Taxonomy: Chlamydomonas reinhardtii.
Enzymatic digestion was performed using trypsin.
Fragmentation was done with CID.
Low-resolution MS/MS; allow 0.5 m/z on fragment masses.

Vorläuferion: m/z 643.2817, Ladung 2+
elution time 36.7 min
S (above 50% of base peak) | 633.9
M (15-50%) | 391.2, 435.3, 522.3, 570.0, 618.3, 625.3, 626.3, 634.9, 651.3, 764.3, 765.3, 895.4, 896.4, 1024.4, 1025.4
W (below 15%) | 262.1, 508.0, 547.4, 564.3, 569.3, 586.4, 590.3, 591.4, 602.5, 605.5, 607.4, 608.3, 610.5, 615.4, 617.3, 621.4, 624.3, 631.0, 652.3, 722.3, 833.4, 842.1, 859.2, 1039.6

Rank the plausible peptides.
NFEMLSEGC[+57.0215]AK (0.99)

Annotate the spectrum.
262.1 -> b2, 391.2 -> b3, 435.3 -> y4, 522.3 -> b4, 564.3 -> y5, 586.4 -> y10^2, 617.3 -> b5-18, 618.3 -> b5-17, 633.9 -> p-18^2, 651.3 -> y6, 652.3 -> y6 isotope, 722.3 -> b6, 764.3 -> y7, 765.3 -> y7 isotope, 833.4 -> b7-18, 895.4 -> y8, 896.4 -> y8 isotope, 1024.4 -> y9, 1025.4 -> y9 isotope